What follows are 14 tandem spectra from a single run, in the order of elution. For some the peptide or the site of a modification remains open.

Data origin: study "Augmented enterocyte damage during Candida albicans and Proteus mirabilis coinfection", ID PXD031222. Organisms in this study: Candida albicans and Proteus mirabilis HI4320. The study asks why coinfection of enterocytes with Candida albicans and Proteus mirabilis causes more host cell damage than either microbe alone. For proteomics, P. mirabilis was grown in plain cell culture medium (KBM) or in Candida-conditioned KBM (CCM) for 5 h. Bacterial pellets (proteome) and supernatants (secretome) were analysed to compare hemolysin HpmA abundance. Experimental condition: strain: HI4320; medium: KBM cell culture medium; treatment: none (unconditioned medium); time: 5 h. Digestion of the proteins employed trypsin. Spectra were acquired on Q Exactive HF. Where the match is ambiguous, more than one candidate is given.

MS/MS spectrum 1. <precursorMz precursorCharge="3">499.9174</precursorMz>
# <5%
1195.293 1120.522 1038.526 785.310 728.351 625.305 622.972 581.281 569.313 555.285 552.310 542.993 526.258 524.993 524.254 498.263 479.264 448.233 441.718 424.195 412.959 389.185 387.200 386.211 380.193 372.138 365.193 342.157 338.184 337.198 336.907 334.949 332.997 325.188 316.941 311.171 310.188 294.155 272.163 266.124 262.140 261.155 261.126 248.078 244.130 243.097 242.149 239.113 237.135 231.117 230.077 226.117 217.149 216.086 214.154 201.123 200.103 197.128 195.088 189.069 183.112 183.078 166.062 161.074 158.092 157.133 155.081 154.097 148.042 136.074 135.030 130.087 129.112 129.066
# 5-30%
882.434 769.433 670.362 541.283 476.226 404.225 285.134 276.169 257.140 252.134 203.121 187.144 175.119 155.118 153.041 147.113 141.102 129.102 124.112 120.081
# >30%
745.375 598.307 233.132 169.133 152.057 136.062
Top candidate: M[+15.9949]LQAGVHFGHQTR - 0.99
Precursor mass error: -0.2 ppm
Share of listed intensity explained: 35%
Precursor neutral mass: 1496.730 Da
Assigned peaks: 598.307 [y5]; 745.375 [y6]; 233.132 [a2]; 120.081 [immonium F]; 175.119 [y1]; 882.434 [y7]; 404.225 [y3]; 541.283 [y4]; 276.169 [y2]; 197.128 [b2-CH4SO]; 325.188 [b3-CH4SO]; 365.193 [AGVH internal]; 441.718 [y7^2]; 262.140 [y4-H2O^2]; 261.126 [b2]; 294.155 [GVH internal]; 581.281 [y5-NH3]; 524.254 [y4-NH3]; 342.157 [HFG internal]; 1038.526 [y9]; 158.092 [y1-NH3]; 552.310 [b6-CH4SO]; 129.112 [immonium R]; 555.285 [y10^2]; 389.185 [b3]; 728.351 [y6-NH3]; 387.200 [y3-NH3]; 424.195 [GHQT internal]; 386.211 [y3-H2O]

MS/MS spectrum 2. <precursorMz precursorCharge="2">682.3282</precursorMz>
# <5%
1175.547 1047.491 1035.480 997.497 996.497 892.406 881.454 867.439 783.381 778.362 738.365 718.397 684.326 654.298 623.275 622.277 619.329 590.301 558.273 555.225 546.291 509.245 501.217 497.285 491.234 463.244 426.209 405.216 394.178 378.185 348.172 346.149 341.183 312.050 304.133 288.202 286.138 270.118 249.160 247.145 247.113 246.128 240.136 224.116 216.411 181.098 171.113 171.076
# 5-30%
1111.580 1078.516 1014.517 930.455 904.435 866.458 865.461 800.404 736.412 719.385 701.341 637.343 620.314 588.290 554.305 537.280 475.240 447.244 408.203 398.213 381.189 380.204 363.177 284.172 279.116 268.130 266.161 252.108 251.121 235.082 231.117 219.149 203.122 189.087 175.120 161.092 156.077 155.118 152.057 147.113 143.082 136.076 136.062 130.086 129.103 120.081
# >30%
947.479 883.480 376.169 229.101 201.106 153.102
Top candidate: STPMFVM[+15.9949]GVNHK - 0.99
Precursor mass error: -0.4 ppm
Share of listed intensity explained: 46%
Precursor neutral mass: 1362.642 Da
Assigned peaks: 376.169 [PMF internal]; 883.480 [y8-CH4SO]; 947.479 [y8]; 637.343 [y6-CH4SO]; 554.305 [y5]; 398.213 [y3]; 736.412 [y7-CH4SO]; 701.341 [y6]; 161.092 [a2]; 284.172 [y2]; 800.404 [y7]; 268.130 [b3-H2O]; 120.081 [immonium F]; 266.161 [y2-H2O]; 129.103 [y1-H2O]; 1111.580 [y10-CH4SO]; 189.087 [b2]; 1014.517 [y9-CH4SO]; 1078.516 [y9]; 147.113 [y1]; 130.086 [y1-NH3]; 475.240 [PMFV internal]; 381.189 [y3-NH3]; 380.204 [y3-H2O]; 588.290 [y10^2]; 930.455 [y8-NH3]; 537.280 [y5-NH3]; 408.203 [GVNH internal]; 304.133 [VM[+15.9949]G internal]; 783.381 [y7-NH3]; 394.178 [FVM[+15.9949] internal]; 497.285 [y4]; 171.076 [b2-H2O]; 286.138 [b3]; 378.185 [MFV internal]; 622.277 [PMFVM[+15.9949] internal]

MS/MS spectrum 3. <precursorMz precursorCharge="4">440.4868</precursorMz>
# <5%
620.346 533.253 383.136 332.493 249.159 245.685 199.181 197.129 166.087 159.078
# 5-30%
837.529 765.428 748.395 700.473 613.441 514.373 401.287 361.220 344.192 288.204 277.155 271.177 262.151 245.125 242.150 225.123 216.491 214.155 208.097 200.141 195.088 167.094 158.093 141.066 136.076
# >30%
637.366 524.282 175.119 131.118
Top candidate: GGEGHNLQEHSVILIR - 0.90
Precursor mass error: +0.5 ppm
Share of listed intensity explained: 22%
Precursor neutral mass: 1757.918 Da
Assigned peaks: 175.119 [y1]; 700.473 [y6]; 401.287 [y3]; 288.204 [y2]; 514.373 [y4]; 613.441 [y5]; 271.177 [y2-NH3]; 158.093 [y1-NH3]; 837.529 [y7]

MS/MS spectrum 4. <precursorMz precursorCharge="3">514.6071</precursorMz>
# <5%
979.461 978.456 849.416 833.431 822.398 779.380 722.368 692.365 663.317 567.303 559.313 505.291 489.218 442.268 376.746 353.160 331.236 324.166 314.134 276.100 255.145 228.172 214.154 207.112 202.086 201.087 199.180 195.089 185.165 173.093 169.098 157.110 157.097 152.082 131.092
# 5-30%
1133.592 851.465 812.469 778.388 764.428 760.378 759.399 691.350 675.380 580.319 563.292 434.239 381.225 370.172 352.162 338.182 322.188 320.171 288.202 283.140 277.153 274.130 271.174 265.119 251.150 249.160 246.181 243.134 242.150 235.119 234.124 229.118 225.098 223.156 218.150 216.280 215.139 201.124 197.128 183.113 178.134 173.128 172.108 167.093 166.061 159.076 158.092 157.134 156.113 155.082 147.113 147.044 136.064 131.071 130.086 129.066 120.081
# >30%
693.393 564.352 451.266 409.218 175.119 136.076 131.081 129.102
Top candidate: SALHPGQSAEIYLR - 0.99
Precursor mass error: -0.2 ppm
Share of listed intensity explained: 64%
Precursor neutral mass: 1540.799 Da
Assigned peaks: 136.076 [immonium Y]; 175.119 [y1]; 451.266 [y3]; 693.393 [y5]; 564.352 [y4]; 131.081 [a2]; 409.218 [b4]; 251.150 [LH internal]; 288.202 [y2]; 159.076 [b2]; 249.160 [IY-CO internal]; 283.140 [PGQ internal]; 381.225 [a4]; 271.174 [y2-NH3]; 158.092 [y1-NH3]; 434.239 [y3-NH3]; 277.153 [IY internal]; 223.156 [LH-CO internal]; 760.378 [b8-H2O]; 691.350 [b7]; 235.119 [HP internal]; 215.139 [EI-CO internal]; 764.428 [y6]; 778.388 [b8]; 675.380 [y5-H2O]; 155.082 [PG internal]; 1133.592 [y10]; 851.465 [y7]; 243.134 [EI internal]; 322.188 [ALH internal]; 563.292 [b6]; 370.172 [PGQS internal]; 692.365 [y12^2]; 849.416 [b9]; 173.093 [AE-CO internal]; 979.461 [b10 isotope]; 567.303 [y10^2]; 978.456 [b10]; 157.110 [y1-H2O]; 201.087 [AE internal]

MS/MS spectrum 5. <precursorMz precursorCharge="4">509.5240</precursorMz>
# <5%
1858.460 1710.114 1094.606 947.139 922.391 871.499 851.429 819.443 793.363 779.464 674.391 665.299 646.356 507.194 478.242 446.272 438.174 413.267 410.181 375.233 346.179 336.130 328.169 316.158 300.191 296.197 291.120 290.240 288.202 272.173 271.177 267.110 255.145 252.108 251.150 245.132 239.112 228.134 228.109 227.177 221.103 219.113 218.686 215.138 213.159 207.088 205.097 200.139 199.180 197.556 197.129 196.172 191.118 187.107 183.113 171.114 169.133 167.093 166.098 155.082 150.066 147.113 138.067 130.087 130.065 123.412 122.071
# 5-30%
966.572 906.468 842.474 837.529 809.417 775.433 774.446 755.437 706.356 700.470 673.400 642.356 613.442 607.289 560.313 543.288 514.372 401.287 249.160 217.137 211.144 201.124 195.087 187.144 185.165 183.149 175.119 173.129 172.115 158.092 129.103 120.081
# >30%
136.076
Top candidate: YIGGEGHNLQEHSVILIR - 0.90
Precursor mass error: +1.1 ppm
Share of listed intensity explained: 39%
Precursor neutral mass: 2034.067 Da
Assigned peaks: 136.076 [immonium Y]; 700.470 [y6]; 249.160 [a2]; 175.119 [y1]; 613.442 [y5]; 514.372 [y4]; 837.529 [y7]; 401.287 [y3]; 966.572 [y8]; 158.092 [y1-NH3]; 288.202 [y2]; 438.174 [EGHN internal]; 271.177 [y2-NH3]; 228.134 [IGG internal]; 300.191 [SVI internal]

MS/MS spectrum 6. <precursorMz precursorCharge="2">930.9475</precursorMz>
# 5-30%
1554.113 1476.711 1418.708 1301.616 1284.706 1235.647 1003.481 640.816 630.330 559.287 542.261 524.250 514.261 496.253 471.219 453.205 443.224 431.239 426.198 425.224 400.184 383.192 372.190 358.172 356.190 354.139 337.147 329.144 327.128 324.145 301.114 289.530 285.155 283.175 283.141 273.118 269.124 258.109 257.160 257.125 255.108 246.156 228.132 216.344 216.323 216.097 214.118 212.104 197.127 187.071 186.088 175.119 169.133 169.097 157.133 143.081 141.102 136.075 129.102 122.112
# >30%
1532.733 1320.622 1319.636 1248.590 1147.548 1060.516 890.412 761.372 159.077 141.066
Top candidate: AAN[+0.9840]AGGVATSGLEMAQNAAR - 0.98
Precursor mass error: +0.5 ppm
Share of listed intensity explained: 59%
Precursor neutral mass: 1859.880 Da
Assigned peaks: 1319.636 [y13]; 1248.590 [y12]; 1147.548 [y11]; 159.077 [AN[+0.9840]-CO internal]; 1060.516 [y10]; 761.372 [y7]; 1532.733 [y16]; 890.412 [y8]; 175.119 [y1]; 630.330 [y6]; 542.261 [b7]; 514.261 [a7]; 214.118 [GGV internal]; 143.081 [b2]; 301.114 [N[+0.9840]AGG internal]; 1418.708 [y14]; 559.287 [y5]; 258.109 [b3]; 431.239 [y4]; 1003.481 [y9]; 187.071 [AN[+0.9840] internal]; 1301.616 [y13-H2O]; 186.088 [NA internal]; 228.132 [GVA internal]; 257.125 [NAA internal]; 329.144 [b4]; 285.155 [AGGV internal]; 524.250 [b7-H2O]; 246.156 [y2]

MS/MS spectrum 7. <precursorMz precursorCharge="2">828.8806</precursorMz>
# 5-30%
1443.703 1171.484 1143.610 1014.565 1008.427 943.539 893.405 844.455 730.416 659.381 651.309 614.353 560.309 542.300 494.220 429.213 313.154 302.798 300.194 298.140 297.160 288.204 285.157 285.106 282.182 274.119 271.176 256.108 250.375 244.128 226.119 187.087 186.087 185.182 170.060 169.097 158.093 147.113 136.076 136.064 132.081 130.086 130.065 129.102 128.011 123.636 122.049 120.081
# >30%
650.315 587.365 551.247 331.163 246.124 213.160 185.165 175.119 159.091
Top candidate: LVSWYDNEVGYSN[-17.0265]K - 0.75; something unlisted - 0.25
Precursor neutral mass: 1655.747 Da
Assigned peaks: 185.165 [a2]; 159.091 [immonium W]; 551.247 [y5]; 213.160 [b2]; 331.163 [y3]; 246.124 [SW-CO internal]; 650.315 [y6]; 274.119 [SW internal]; 1008.427 [y9]; 136.076 [immonium Y]; 1171.484 [y10]; 129.102 [y1-H2O]; 494.220 [y4]; 893.405 [y8]; 130.086 [y1-NH3]; 226.119 [y2-H2O]; 282.182 [b3-H2O]; 313.154 [y3-H2O]; 300.194 [b3]; 147.113 [y1]; 244.128 [y2]; 256.108 [SW-H2O internal]

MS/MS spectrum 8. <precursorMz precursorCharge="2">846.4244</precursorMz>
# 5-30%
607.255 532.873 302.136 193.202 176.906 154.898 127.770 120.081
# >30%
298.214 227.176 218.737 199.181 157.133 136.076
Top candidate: IIAILGM[+15.9949]DELSEEDK - 0.60; something unlisted - 0.40
Precursor neutral mass: 1690.834 Da
Assigned peaks: 298.214 [b3]; 227.176 [b2]; 199.181 [a2]; 607.255 [y5]

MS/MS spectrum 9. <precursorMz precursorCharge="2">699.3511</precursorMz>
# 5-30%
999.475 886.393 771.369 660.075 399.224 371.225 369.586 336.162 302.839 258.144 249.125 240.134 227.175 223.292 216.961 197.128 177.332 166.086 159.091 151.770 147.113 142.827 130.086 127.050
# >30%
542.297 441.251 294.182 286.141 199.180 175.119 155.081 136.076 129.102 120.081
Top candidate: GDILIDGGN[+0.9840]TFFK - 0.98
Precursor mass error: +0.1 ppm
Share of listed intensity explained: 64%
Precursor neutral mass: 1396.688 Da
Assigned peaks: 286.141 [b3]; 120.081 [immonium F]; 294.182 [y2]; 129.102 [y1-H2O]; 542.297 [y4]; 199.180 [IL-CO internal]; 441.251 [y3]; 147.113 [y1]; 886.393 [y8]; 771.369 [y7]; 130.086 [y1-NH3]; 258.144 [a3]; 399.224 [b4]; 227.175 [IL internal]; 999.475 [y9]; 249.125 [TF internal]

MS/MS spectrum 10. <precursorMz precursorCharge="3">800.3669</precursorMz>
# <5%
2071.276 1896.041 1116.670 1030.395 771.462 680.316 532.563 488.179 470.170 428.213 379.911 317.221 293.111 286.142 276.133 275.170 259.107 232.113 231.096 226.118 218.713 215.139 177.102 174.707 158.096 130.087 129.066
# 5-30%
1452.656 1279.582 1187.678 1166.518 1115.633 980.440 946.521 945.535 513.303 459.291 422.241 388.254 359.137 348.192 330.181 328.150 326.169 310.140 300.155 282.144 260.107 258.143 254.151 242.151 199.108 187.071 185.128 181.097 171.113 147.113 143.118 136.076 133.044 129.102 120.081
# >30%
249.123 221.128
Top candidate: TFVC[+57.0215]PTELGDLADHYEEFQK - 0.90
Precursor mass error: +0.1 ppm
Share of listed intensity explained: 74%
Precursor neutral mass: 2398.079 Da
Assigned peaks: 221.128 [a2]; 249.123 [b2]; 120.081 [immonium F]; 187.071 [AD internal]; 300.155 [ELG internal]; 129.102 [y1-H2O]; 328.150 [PTE internal]; 348.192 [b3]; 143.118 [LG-CO internal]; 310.140 [PTE-H2O internal]; 980.440 [y7]; 147.113 [y1]; 258.143 [y2-NH3]; 171.113 [LG internal]; 181.097 [PT-H2O internal]; 422.241 [y3]; 282.144 [ELG-H2O internal]; 133.044 [immonium C(cam)]; 136.076 [immonium Y]; 1166.518 [y9]; 199.108 [PT internal]; 260.107 [VC[+57.0215] internal]; 330.181 [b3-H2O]; 359.137 [C[+57.0215]PT internal]; 185.128 [LA internal]; 1279.582 [y10]; 231.096 [TE internal]; 275.170 [y2]; 488.179 [C[+57.0215]PTE internal]; 293.111 [YE internal]; 130.087 [y1-NH3]; 680.316 [y5]; 286.142 [LGD internal]; 276.133 [FQ internal]; 232.113 [VC[+57.0215]-CO internal]

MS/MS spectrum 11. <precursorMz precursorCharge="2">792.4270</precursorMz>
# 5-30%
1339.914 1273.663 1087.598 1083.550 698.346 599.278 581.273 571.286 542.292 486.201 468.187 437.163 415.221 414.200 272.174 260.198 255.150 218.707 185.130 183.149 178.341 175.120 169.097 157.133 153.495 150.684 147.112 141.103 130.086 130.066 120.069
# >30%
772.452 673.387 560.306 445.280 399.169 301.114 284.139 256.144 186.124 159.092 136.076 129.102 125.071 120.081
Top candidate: NVPWDSLVIN[+0.9840]GQLK - 0.99
Precursor mass error: +2.5 ppm
Share of listed intensity explained: 54%
Precursor neutral mass: 1582.839 Da
Assigned peaks: 560.306 [y5]; 186.124 [a2]; 399.169 [PWD internal]; 445.280 [y4]; 673.387 [y6]; 159.092 [immonium W]; 129.102 [y1-H2O]; 772.452 [y7]; 301.114 [N[+0.9840]GQ internal]; 486.201 [PWDS internal]; 147.112 [y1]; 414.200 [IN[+0.9840]GQ internal]; 1273.663 [y11]; 1087.598 [y10]; 260.198 [y2]; 415.221 [DSLV internal]; 698.346 [PWDSLV internal]; 130.086 [y1-NH3]; 599.278 [PWDSL internal]

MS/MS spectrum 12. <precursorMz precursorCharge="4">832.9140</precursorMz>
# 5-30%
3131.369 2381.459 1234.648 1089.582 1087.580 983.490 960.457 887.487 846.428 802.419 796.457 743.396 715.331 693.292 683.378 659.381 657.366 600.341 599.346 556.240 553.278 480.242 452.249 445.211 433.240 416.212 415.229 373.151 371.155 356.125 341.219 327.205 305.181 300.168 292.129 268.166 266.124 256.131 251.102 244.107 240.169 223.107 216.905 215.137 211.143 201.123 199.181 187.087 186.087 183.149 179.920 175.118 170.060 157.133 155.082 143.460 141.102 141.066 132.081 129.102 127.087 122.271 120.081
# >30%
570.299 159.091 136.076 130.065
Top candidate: VSYQTGPIIWGEPGTN[+0.9840]GQHAFYQLIHQGTK - 0.85; something unlisted - 0.15
Precursor mass error: -1.3 ppm
Share of listed intensity explained: 42%
Precursor neutral mass: 3327.627 Da
Assigned peaks: 159.091 [immonium W]; 136.076 [immonium Y]; 570.299 [y5]; 433.240 [y4]; 371.155 [PGTN[+0.9840] internal]; 683.378 [y6]; 120.081 [immonium F]; 416.212 [y4-NH3]; 129.102 [y1-H2O]; 305.181 [y3]; 846.428 [b8]; 1087.580 [y9]; 415.229 [y4-H2O]; 796.457 [y7]; 1234.648 [y10]; 715.331 [b7-H2O]; 373.151 [WGE internal]; 553.278 [y5-NH3]

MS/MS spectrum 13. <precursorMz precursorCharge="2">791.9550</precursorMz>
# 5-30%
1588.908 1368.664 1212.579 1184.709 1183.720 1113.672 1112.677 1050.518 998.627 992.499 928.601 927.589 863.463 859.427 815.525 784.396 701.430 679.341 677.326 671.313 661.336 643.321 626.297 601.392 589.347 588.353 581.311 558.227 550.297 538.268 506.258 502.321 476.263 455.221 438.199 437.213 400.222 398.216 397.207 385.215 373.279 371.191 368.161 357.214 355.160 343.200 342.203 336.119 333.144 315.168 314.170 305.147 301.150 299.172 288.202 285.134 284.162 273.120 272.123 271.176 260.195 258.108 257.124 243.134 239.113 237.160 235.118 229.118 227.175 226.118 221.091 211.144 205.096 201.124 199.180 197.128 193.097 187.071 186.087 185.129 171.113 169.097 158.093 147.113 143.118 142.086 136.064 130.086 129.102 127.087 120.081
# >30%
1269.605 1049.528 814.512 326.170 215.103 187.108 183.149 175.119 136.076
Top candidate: PLDATQTAALVELLK - 0.90
Precursor mass error: -1.5 ppm
Share of listed intensity explained: 13%
Precursor neutral mass: 1581.895 Da
Assigned peaks: 183.149 [a2]; 326.170 [b3]; 211.144 [b2]; 147.113 [y1]; 129.102 [y1-H2O]; 397.207 [b4]; 130.086 [y1-NH3]; 601.392 [y5]; 502.321 [y4]; 260.195 [y2]; 373.279 [y3]

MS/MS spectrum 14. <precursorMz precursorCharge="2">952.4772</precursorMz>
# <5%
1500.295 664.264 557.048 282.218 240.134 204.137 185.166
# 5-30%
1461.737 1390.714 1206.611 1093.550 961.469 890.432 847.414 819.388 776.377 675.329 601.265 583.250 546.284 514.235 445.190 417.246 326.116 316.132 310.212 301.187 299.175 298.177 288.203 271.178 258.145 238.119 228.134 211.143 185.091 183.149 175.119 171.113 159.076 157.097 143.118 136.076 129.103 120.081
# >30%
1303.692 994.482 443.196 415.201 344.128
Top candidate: C[+39.9949]SIVASPLVFATEEEIR - 0.70; something unlisted - 0.30
Precursor neutral mass: 1902.940 Da
Assigned peaks: 443.196 [b4]; 344.128 [b3]; 1303.692 [y11]; 994.482 [y8]; 415.201 [a4]; 183.149 [PL-CO internal]; 211.143 [PL internal]; 326.116 [b3-H2O]; 514.235 [b5]; 288.203 [y2]; 1093.550 [y9]; 175.119 [y1]; 316.132 [a3]; 847.414 [y7]; 1390.714 [y12]; 776.377 [y6]; 546.284 [y4]; 298.177 [SPL internal]; 310.212 [PLV internal]; 171.113 [VA internal]; 120.081 [immonium F]; 417.246 [y3]; 159.076 [AS internal]; 601.265 [b6]; 185.091 [SP internal]; 583.250 [b6-H2O]; 258.145 [VAS internal]; 675.329 [y5]; 143.118 [VA-CO internal]; 271.178 [y2-NH3]; 157.097 [SP-CO internal]; 240.134 [VAS-H2O internal]